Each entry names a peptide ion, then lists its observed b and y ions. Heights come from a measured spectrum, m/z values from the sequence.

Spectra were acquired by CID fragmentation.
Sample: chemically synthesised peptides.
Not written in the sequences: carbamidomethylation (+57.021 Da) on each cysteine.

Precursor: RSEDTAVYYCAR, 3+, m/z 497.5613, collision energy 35
175.119=7 <y1+>
246.156=5 <y2+>
285.129=14 <y4++>
295.132=1 <b5++>
330.651=11 <b6++>
366.660=73 <y5++>
373.183=1 <b3+>
380.185=59 <b7++>
406.187=29 <y3+>
416.195=54 <y6++>
451.713=10 <y7++>
461.717=100 <b8++>
488.210=20 <b4+>
543.249=25 <b9++>
559.750=2 <y9++>
569.250=76 <y4+>
589.258=14 <b5+>
623.264=14 <b10++>
624.272=38 <y10++>
658.782=17 <b11++>
660.295=68 <b6+>
667.788=7 <y11++>
732.313=85 <y5+>
759.363=61 <b7+>
831.382=9 <y6+>
922.427=9 <b8+>

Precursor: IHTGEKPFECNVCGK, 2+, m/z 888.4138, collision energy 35
251.150=3 <b2+>
352.198=5 <b3+>
364.165=17 <y3+>
409.219=3 <b4+>
455.743=2 <b8++>
463.233=4 <y4+>
520.264=12 <b9++>
538.262=20 <b5+>
555.739=4 <y9++>
577.276=6 <y5+>
600.279=5 <b10++>
619.786=2 <y10++>
657.301=2 <b11++>
666.357=33 <b6+>
684.308=6 <y11++>
706.835=3 <b12++>
712.818=7 <y12++>
737.307=20 <y6+>
763.410=46 <b7+>
786.850=6 <b13++>
815.361=8 <b14++>
831.872=14 <y14++>
866.349=16 <y7+>
910.478=4 <b8+>
1013.418=4 <y8+>
1039.521=14 <b9+>
1110.471=100 <y9+>
1199.551=5 <b10+>
1238.566=18 <y10+>
1313.594=5 <b11+>
1367.608=2 <y11+>
1412.663=15 <b12+>
1424.630=17 <y12+>
1525.677=23 <y13+>
1572.693=2 <b13+>

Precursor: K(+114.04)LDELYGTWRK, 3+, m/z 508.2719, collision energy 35
295.674=1 <y4++>
324.185=2 <y5++>
356.229=2 <b2+>
405.716=4 <y6++>
462.259=4 <y7++>
489.293=100 <y3+>
517.761=1 <b8++>
526.780=3 <y8++>
584.293=21 <y9++>
590.341=2 <y4+>
600.299=3 <b4+>
640.835=9 <y10++>
647.362=9 <y5+>
688.852=2 <b10++>
713.383=6 <b5+>
810.426=2 <y6+>

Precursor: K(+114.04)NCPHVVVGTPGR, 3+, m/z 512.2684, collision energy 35
175.119=2 <y1+>
259.113=1 <b3++>
293.669=1 <y6++>
307.639=2 <b4++>
329.193=10 <y3+>
343.203=2 <y7++>
357.188=8 <b2+>
376.169=49 <b5++>
392.737=1 <y8++>
425.703=100 <b6++>
430.241=12 <y4+>
461.267=43 <y9++>
475.237=88 <b7++>
487.262=96 <y5+>
517.219=3 <b3+>
524.771=27 <b8++>
553.282=10 <b9++>
586.331=85 <y6+>
589.809=28 <y11++>
603.806=8 <b10++>
614.271=1 <b4+>
646.830=11 <y12++>
652.332=9 <b11++>
680.843=3 <b12++>
685.399=79 <y7+>
751.330=15 <b5+>
784.468=14 <y8+>
850.399=3 <b6+>
949.467=1 <b7+>

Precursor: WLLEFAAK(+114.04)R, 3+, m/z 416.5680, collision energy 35
175.119=13 <y1+>
209.132=2 <y2++>
244.651=25 <y3++>
280.169=29 <y4++>
300.171=17 <b2+>
353.703=35 <y5++>
417.257=5 <y2+>
418.225=2 <y6++>
474.767=100 <y7++>
488.294=52 <y3+>
531.309=29 <y8++>
537.293=2 <b8++>
542.297=8 <b4+>
559.331=36 <y4+>
689.366=12 <b5+>
706.399=5 <y5+>
760.403=6 <b6+>
835.442=1 <y6+>

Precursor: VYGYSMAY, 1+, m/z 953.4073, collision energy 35
320.160=3 <b3+>
384.159=6 <y3+>
471.191=10 <y4+>
483.224=6 <b4+>
570.256=9 <b5+>
634.254=8 <y5+>
691.276=13 <y6+>
701.296=49 <b6+>
772.333=100 <b7+>
854.339=5 <y7+>

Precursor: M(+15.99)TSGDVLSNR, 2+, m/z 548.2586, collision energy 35
249.090=53 <b2+>
289.162=11 <y2+>
336.122=5 <b3+>
376.194=74 <y3+>
489.278=74 <y4+>
508.171=26 <b5+>
588.346=32 <y5+>
607.239=16 <b6+>
703.373=21 <y6+>
720.323=21 <b7+>
760.395=63 <y7+>
847.427=100 <y8+>
948.474=11 <y9+>

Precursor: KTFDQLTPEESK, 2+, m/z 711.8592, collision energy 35
230.150=3 <b2+>
234.145=11 <y2+>
345.669=2 <y6++>
363.187=12 <y3+>
377.218=3 <b3+>
466.248=3 <b8++>
492.245=61 <b4+>
523.754=7 <y9++>
530.769=1 <b9++>
589.283=100 <y5+>
595.290=2 <b10++>
597.288=9 <y10++>
620.304=8 <b5+>
638.806=5 <b11++>
647.812=7 <y11++>
690.330=59 <y6+>
733.388=19 <b6+>
803.415=22 <y7+>
834.436=68 <b7+>
931.488=66 <b8+>
1046.500=22 <y9+>
1060.531=21 <b9+>
1189.573=46 <b10+>
1193.568=34 <y10+>
1276.606=16 <b11+>
1294.616=51 <y11+>

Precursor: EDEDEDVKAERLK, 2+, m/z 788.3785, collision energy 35
245.077=8 <b2+>
260.197=2 <y2+>
372.740=2 <y6++>
374.119=4 <b3+>
416.298=16 <y3+>
422.274=12 <y7++>
479.788=7 <y8++>
489.146=12 <b4+>
544.309=39 <y9++>
545.341=22 <y4+>
601.822=18 <y10++>
616.378=69 <y5+>
618.189=5 <b5+>
658.784=11 <b11++>
666.344=100 <y11++>
715.326=71 <b12++>
723.857=67 <y12++>
733.216=19 <b6+>
744.473=60 <y6+>
832.284=13 <b7+>
843.541=80 <y7+>
958.568=24 <y8+>
960.379=2 <b8+>
1031.416=6 <b9+>
1087.611=18 <y9+>
1160.459=9 <b10+>
1202.638=5 <y10+>
1316.560=4 <b11+>
1429.644=4 <b12+>

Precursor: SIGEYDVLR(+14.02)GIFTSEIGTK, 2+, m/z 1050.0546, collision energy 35
305.182=16 <y3+>
387.187=4 <b4+>
418.266=54 <y4+>
524.277=1 <b9++>
547.309=12 <y5+>
550.251=2 <b5+>
552.788=6 <b10++>
609.330=4 <b11++>
611.843=5 <y11++>
634.341=30 <y6+>
665.278=10 <b6+>
668.385=3 <y12++>
682.864=2 <b12++>
717.919=97 <y13++>
733.388=7 <b13++>
735.388=31 <y7+>
764.346=8 <b7+>
775.433=14 <y14++>
776.904=9 <b14++>
841.425=9 <b15++>
856.965=28 <y15++>
877.430=10 <b8+>
882.457=53 <y8+>
897.967=3 <b16++>
921.486=15 <y16++>
926.478=8 <b17++>
949.997=82 <y17++>
977.002=16 <b18++>
995.541=9 <y9+>
1006.539=20 <y18++>
1052.562=8 <y10+>
1104.568=15 <b10+>
1217.652=100 <b11+>
1222.679=16 <y11+>
1335.763=17 <y12+>
1364.721=52 <b12+>
1434.832=32 <y13+>
1465.769=25 <b13+>
1549.858=8 <y14+>
1552.801=18 <b14+>
1681.843=83 <b15+>
1712.922=5 <y15+>
1794.927=60 <b16+>
1851.949=17 <b17+>
1952.996=8 <b18+>

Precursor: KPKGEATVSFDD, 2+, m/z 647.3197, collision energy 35
226.155=6 <b2+>
249.072=11 <y2+>
306.179=1 <b6++>
354.250=2 <b3+>
396.140=5 <y3+>
406.237=2 <b8++>
411.271=3 <b4+>
449.753=6 <b9++>
483.172=11 <y4+>
523.287=20 <b10++>
534.746=3 <y10++>
540.314=4 <b5+>
580.801=100 <b11++>
582.241=6 <y5+>
583.272=10 <y11++>
611.351=18 <b6+>
683.288=4 <y6+>
712.399=6 <b7+>
754.325=3 <y7+>
811.467=35 <b8+>
883.368=1 <y8+>
898.499=15 <b9+>
940.389=3 <y9+>
1045.568=9 <b10+>
1068.484=10 <y10+>
1160.595=1 <b11+>
1165.537=4 <y11+>